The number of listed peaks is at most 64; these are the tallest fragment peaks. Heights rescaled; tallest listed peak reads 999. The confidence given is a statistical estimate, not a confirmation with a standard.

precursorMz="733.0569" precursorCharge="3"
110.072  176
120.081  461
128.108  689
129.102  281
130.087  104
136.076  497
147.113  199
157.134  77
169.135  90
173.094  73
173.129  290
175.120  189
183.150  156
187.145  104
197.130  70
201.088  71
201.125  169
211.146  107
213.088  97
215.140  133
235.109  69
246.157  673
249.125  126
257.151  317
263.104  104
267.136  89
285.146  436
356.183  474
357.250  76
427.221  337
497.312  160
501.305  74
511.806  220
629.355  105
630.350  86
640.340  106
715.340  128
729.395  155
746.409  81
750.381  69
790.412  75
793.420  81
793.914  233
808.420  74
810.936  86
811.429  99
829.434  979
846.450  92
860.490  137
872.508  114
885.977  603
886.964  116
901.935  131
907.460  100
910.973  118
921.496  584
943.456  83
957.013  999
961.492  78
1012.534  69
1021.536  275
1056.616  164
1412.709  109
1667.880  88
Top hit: [+42.0106]-LEAAIAEAEERGELALKDAR
Certainty: favoured, 80%
Precursor neutral mass: 2196.149 Da
Peak annotations: 128.11 a1 | 173.09 internal-EA-CO | 175.12 y1 | 201.09 internal-EA | 246.16 y2 | 257.15 a2 | 267.14 b2-H2O | 285.15 b2 | 356.18 b3 | 427.22 b4 | 629.36 y11^2 | 729.40 y13^2 | 793.42 b8-H2O | 793.91 y14^2 | 811.43 b8 | 829.43 y15^2 | 885.98 y16^2 | 921.50 y17^2 | 957.01 y18^2 | 1012.53 y19-H2O^2 | 1021.54 y19^2

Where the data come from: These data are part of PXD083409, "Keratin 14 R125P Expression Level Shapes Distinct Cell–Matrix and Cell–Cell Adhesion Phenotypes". Source species: Homo sapiens. The sample: material: integrin adhesion complexes from keratinocytes; time: 72 h culture; extract: DTBP-crosslinked integrin adhesion complex isolation, in-gel trypsin digestion. Enzyme used for proteolysis: trypsin. These spectra were measured on Q Exactive HF.